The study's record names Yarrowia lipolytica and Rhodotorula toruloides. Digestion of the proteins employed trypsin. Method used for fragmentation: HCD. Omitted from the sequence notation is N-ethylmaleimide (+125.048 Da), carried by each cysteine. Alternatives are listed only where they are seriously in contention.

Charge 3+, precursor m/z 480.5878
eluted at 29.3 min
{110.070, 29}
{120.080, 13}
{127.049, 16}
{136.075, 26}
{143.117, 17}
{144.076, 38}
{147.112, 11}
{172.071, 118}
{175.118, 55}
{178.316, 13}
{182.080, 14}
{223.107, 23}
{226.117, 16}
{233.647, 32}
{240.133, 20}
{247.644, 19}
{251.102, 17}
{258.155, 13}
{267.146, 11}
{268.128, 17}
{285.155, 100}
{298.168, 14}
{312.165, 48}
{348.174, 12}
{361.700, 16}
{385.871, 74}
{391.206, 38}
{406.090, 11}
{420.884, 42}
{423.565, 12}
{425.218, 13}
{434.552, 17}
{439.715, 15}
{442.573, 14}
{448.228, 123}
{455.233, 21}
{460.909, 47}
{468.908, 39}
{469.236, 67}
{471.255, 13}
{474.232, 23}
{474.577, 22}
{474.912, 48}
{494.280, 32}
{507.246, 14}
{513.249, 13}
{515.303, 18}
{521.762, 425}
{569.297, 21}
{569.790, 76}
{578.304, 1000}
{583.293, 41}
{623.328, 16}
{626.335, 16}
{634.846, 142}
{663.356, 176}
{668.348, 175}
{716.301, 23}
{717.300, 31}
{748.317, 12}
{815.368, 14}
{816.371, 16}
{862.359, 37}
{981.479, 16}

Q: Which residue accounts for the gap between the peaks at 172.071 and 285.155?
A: The peaks are 113.084 apart, matching leucine or isoleucine (L/I) with residue mass 113.084.

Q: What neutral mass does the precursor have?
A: Neutral mass: 1438.742 Da; formula: (m/z − 1.00728) × 3.

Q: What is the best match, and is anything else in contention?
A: {"NGILFNHESPRR": 0.99}

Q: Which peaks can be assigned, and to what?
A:
* 578.30 = y9^2+
* 521.76 = y8^2+
* 663.36 = y11^2+
* 634.85 = y10^2+
* 448.23 = y7^2+
* 172.07 = b2
* 285.16 = b3
* 569.79 = y9-17^2+
* 385.87 = y9^3+
* 175.12 = y1
* 474.91 = precursor-17^3+
* 391.21 = y6^2+
* 144.08 = a2
* 110.07 = immonium H
* 569.30 = y9-18^2+
* 515.30 = y4
* 268.13 = b3-17
* 626.34 = y5-18
* 439.72 = y7-17^2+
* 442.57 = y11^3+
* 513.25 = y8-17^2+
* 258.16 = y4^2+
* 120.08 = immonium F
* 423.57 = y10^3+
* 267.15 = b3-18